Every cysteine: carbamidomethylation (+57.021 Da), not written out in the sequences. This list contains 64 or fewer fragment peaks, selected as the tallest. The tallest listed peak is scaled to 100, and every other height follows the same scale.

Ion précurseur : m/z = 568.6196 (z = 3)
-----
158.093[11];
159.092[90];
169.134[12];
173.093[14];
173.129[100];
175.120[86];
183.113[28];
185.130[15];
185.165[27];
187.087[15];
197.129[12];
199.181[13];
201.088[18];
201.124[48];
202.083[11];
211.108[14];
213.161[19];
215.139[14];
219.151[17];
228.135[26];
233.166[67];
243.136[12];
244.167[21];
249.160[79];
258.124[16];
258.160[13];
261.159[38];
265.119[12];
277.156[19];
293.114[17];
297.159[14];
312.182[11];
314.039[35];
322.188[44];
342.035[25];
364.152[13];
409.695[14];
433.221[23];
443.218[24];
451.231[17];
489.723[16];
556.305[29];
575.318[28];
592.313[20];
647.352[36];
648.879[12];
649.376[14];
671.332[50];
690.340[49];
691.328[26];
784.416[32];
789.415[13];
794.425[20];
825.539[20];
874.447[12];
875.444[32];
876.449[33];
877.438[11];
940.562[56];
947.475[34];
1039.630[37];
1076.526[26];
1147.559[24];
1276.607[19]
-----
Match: LNSIEAEYLDIMHR
Probability correct: 0.99
PTMs: none
Calculated mass: 1702.8349 Da
Mass error: +1.2 ppm
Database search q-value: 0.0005
Order not shown by the fragments: L1-N2, S3-I4
Annotated peaks: y1-NH3 = 158.093, y1 = 175.120, b2-NH3 = 211.108, b2 = 228.135, b3-H2O = 297.159, y2 = 312.182, AEY internal = 364.152, y3 = 443.218, y4 = 556.305, y5 = 671.332, y6 = 784.416, y7 = 947.475, y8 = 1076.526, y9 = 1147.559, y10 = 1276.607
Apparently also in the isolation window: VLLDADSLSVDSAIER [z=3] - b2 = 213.161, y5 = 575.318, y6 = 690.340, y7 = 789.415, y8 = 876.449

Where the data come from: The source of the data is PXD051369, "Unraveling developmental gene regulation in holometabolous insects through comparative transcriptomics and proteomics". Species of origin: Bombyx mori. Sample details: material: whole animal; time: pupa, day 3 post-pupation; stage: pupa. Digest: trypsin. Fragment spectra were generated by HCD and measured on Orbitrap Exploris 480.